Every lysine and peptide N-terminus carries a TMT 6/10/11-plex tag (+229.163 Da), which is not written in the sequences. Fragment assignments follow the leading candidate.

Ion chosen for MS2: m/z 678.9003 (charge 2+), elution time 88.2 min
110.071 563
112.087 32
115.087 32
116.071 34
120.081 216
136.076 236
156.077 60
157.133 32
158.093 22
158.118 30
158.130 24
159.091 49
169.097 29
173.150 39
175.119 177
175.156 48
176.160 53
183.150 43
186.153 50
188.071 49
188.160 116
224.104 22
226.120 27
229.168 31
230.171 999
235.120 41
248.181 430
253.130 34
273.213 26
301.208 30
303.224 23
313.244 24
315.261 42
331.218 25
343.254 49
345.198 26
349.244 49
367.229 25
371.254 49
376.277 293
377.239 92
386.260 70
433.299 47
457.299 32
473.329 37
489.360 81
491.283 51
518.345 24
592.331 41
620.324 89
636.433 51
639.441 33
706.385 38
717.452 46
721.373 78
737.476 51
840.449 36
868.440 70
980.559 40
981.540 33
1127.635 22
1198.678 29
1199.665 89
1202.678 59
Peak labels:
| m/z | ion |
|---|---|
| 376.277 | y1 |
| 489.360 | y2 |
| 636.433 | y3 |
| 737.476 | y4 |
| 980.559 | y6 |
| 377.239 | b1 |
| 491.283 | b2 |
| 620.324 | b3 |
| 721.373 | b4 |
| 868.440 | b5 |
| 349.244 | a1 |
| 592.331 | a3 |
| 840.449 | a5 |
| 120.081 | imm. F |
| 230.171 | cleaved tag |
Possible sequences: {"FNETFLK": 0.99}
Mods: only the fixed ones; Molecular formula: C59[13C]8H103N11[15N]2O16; Calculated mass: 1355.7855 Da; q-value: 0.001; From protein: N-alpha-acetyltransferase 15, NatA auxiliary subunit (NAA15, Q9BXJ9); Taxon: Homo sapiens; Precursor neutral mass: 1355.786 Da

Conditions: Species: Homo sapiens. Experimental condition: strain: HUDEP2; material: cells; mixed conditions: wild type and HBB knockout. Digestion: trypsin. Recorded with HCD fragmentation (instrument: LTQ Orbitrap).